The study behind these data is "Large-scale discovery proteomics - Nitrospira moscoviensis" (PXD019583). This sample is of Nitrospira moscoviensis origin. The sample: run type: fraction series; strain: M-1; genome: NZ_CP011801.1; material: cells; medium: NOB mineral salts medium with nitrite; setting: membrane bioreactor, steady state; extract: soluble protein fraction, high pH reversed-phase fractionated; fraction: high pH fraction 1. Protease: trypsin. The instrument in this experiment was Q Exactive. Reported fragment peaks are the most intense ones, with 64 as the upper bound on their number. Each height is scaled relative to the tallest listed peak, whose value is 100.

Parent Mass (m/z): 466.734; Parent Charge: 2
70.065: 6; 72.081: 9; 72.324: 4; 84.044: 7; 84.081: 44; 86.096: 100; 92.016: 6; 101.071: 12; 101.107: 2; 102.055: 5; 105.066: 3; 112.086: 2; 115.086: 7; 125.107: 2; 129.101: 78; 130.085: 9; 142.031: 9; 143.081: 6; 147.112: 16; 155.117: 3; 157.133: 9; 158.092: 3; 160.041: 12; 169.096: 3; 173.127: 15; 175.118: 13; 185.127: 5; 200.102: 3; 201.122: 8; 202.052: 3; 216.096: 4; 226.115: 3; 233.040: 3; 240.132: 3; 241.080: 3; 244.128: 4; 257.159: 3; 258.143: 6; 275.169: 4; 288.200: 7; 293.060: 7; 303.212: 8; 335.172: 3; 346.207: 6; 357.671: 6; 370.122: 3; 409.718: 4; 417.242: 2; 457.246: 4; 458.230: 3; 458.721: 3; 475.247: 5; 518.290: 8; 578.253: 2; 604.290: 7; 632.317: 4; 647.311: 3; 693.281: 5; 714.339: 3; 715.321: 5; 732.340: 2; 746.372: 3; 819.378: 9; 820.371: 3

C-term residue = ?
Lysine (K).

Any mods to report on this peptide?
No, none to report.

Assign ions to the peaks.
147.112 [y1 +K]; 275.169 [y2 +Q]; 346.207 [y3 +A]; 475.247 [y4 +E]; 604.290 [y5 +E]; 732.340 [y6 +Q]; 819.378 [y7 +S]; 201.122 [b2 +LS]; 129.101 [y1-H2O]; 130.085 [y1-NH3]; 257.159 [y2-H2O]; 258.143 [y2-NH3]; 714.339 [y6-H2O]; 715.321 [y6-NH3]; 357.671 [y6-H2O^2]; 173.127 [a2]; 84.044 [imm. E-H2O]; 84.081 [imm. K-NH3]; 86.096 [imm. L/I]; 101.071 [imm. Q]; 101.107 [imm. K]; 102.055 [imm. E]

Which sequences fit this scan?
LSQEEAQK
P(correct): 99%

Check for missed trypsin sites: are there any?
None were missed.

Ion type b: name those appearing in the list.
b2.

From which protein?
Uncharacterized protein (NITMOv2_4282, A0A0K2GIG8), residues 45 to 52.

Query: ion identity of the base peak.
Identity of m/z 86.096: imm. L/I - the immonium ion of leucine or isoleucine.